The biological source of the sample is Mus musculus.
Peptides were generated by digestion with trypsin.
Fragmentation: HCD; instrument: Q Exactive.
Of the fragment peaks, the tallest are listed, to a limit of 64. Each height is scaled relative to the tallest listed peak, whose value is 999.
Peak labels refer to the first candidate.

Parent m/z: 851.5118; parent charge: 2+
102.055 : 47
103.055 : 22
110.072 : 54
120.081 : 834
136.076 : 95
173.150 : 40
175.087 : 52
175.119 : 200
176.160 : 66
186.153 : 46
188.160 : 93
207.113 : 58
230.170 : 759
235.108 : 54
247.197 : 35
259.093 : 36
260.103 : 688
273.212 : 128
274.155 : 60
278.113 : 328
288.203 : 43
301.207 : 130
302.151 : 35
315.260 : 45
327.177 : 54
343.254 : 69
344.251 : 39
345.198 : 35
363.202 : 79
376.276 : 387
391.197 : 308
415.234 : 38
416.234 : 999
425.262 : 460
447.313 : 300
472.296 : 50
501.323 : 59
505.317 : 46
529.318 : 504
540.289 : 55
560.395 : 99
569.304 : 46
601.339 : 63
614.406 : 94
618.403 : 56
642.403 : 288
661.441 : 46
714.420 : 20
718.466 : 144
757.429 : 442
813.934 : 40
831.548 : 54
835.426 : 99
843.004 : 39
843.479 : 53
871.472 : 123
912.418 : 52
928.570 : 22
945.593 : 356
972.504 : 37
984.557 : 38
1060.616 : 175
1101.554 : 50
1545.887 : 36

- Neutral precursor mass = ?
  Result 1701.009 Da; calc: (m/z − 1.00728) × 2.

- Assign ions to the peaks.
  - y1 +K(tmt), 376.28
- y2 +A, 447.31
- y3 +I, 560.40
- y4 +T, 661.44
- y5 +G, 718.47
- y6 +L, 831.55
- y7 +N, 945.59
- y8 +N(deam), 1060.62
- b1 +(tmt)-A, 301.21
- b2 +D, 416.23
- b3 +L, 529.32
- b4 +I, 642.40
- b5 +N(deam), 757.43
- b6 +N, 871.47
- b7 +L, 984.56
- y7-NH3, 928.57
- a1, 273.21
- a3, 501.32
- a4, 614.41
- a6, 843.48
- precursor-NH3²⁺, 843.00
- whole tag, 230.17

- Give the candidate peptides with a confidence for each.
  {"(tmt)-ADLIN(deam)NLGTIAK(tmt)": "very strong, 99%"}

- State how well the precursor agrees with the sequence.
  The deviation from the calculated m/z of 851.5112 is +0.7 ppm.